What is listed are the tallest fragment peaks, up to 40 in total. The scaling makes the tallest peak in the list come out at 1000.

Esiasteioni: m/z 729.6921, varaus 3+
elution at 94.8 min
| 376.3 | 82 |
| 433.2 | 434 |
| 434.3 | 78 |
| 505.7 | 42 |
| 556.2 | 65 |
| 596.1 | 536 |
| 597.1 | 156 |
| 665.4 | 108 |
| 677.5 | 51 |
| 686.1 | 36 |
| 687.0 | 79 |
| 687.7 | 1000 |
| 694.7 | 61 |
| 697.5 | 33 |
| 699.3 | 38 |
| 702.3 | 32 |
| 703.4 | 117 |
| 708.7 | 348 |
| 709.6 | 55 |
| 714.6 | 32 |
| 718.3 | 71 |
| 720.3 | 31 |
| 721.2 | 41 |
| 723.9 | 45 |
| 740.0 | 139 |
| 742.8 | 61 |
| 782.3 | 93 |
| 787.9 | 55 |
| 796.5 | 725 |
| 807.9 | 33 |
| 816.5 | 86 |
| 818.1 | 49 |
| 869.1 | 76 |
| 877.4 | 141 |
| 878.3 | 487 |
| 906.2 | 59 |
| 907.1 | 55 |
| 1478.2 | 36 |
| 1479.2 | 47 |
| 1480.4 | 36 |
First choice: ISQQVFDGNNMEDIYGK(+229.16)
Reliability: 90%
Modified residues: a TMT 6/10/11-plex tag on K17; Elemental formula: C92[13C]4H148N23[15N]O32S; Theoretical neutral mass: 2186.0517 Da; Mass error: +1.3 ppm; Intensity explained: 54%; Protein: Mannose-6-phosphate isomerase (Mpi, Q924M7)
Peak annotations: 376.3 is y1, 433.2 is y2, 434.3 is y2 M+1, 556.2 is b5, 596.1 is y3, 597.1 is y3 M+1, 703.4 is b6, 723.9 is prec-H2O+++, 740.0 is b13++, 742.8 is y11++, 796.5 is b14++, 816.5 is y12++, 869.1 is b15-H2O++, 878.3 is b15++

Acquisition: The sample was sourced from Mus musculus. Digestion enzyme: trypsin. MS/MS fragmentation: CID. Expect fragment mass errors of up to 0.5 m/z.